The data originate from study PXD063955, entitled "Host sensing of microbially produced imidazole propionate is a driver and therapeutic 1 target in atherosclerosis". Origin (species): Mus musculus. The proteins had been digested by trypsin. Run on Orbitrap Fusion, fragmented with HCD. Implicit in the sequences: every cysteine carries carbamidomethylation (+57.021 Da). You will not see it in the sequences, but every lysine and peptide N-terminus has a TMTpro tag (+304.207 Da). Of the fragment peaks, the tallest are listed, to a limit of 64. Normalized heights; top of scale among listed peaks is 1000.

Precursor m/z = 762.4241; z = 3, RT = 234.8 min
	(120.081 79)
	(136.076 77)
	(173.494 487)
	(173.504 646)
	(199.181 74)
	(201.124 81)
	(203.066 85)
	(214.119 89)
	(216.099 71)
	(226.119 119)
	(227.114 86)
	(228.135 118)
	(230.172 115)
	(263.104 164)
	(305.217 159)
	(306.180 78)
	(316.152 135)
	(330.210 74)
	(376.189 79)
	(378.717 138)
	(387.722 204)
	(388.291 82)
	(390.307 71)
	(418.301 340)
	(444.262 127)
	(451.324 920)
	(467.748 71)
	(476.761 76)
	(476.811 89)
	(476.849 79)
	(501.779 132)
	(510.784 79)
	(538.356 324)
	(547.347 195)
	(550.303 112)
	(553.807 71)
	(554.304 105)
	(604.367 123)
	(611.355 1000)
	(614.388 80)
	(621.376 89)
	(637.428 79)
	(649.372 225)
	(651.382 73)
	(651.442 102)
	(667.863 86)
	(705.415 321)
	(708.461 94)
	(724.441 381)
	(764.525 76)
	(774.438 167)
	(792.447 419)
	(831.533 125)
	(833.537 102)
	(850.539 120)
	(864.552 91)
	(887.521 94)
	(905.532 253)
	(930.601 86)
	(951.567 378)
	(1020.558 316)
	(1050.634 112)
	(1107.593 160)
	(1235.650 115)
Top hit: LEGTSLDSQVGGLICK (prob. 90%)
Molecular formula: C86[13C]14H171N21[15N]4O32S; Theoretical neutral mass: 2284.2594 Da; Error: -3.9 ppm; Bonds covered: 13 of 15; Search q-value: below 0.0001; Measured neutral mass: 2284.250 Da
Peak identities:
451.32 y1
611.36 y2
306.18 y2++
724.44 y3
951.57 y6
1050.63 y7
418.30 b1
547.35 b2
604.37 b3
705.42 b4
792.45 b5
905.53 b6
1020.56 b7
1107.59 b8
1235.65 b9
774.44 b5-H2O
887.52 b6-H2O
390.31 a1
201.12 internal SL
203.07 internal DS
214.12 internal VGG
216.10 internal SQ
228.14 internal QV
316.15 internal SLD
305.22 cleaved tag